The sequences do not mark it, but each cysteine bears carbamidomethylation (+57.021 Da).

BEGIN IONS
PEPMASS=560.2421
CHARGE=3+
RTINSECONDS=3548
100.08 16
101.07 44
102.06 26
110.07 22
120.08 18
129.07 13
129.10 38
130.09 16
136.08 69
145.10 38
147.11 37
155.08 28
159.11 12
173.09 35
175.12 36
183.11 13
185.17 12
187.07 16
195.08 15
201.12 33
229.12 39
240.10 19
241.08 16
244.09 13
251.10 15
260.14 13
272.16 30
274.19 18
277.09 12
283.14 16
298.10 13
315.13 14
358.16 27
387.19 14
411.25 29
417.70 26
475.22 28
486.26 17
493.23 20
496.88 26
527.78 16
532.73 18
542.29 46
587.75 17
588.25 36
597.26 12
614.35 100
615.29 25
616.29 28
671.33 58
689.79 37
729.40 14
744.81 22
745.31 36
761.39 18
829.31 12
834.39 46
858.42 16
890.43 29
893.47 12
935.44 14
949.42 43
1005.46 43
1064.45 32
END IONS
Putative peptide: ATQGEQDN(+0.98)YEMHVR
Confidence in the match: confident
Elemental formula: C68H103N21O27S; Monoisotopic mass: 1677.7053 Da; Intensity explained: 51%; Bond coverage: 10 of 13; From protein: Mediator of RNA polymerase II transcription subunit 22 (MED22, Q15528); Residues: 51-64; Observed mass: 1677.704 Da; Residues whose order the peaks leave open: A1-T2, G4-Q6
Explained peaks: 101.07: Imm-Q; 102.06: Imm-E; 110.07: Imm-H; 136.08: Imm-Y; 145.10: a2; 155.08: b2-H2O; 173.09: b2; 175.12: y1; 187.07: internal GE; 244.09: internal QD; 274.19: y2; 283.14: b3-H2O; 315.13: internal QGE; 411.25: y3; 417.70: y6(2+); 475.22: y7(2+); 532.73: y8(2+); 542.29: y4; 587.75: y9-H2O(2+); 588.25: y9-NH3(2+); 597.26: b6-H2O; 671.33: y5; 689.79: y11(2+); 744.81: y12-H2O(2+); 745.31: y12-NH3(2+); 834.39: y6; 949.42: y7; 1064.45: y8

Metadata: Sample: Homo sapiens. The sample: material: prostate tissue, FFPE radical prostatectomy; extract: whole cell protein extract, FASP digest; method: super-SILAC spike-in, SAX fractionation, Q Exactive. The protein sample was treated with trypsin for digestion. Fragment ions were generated by HCD.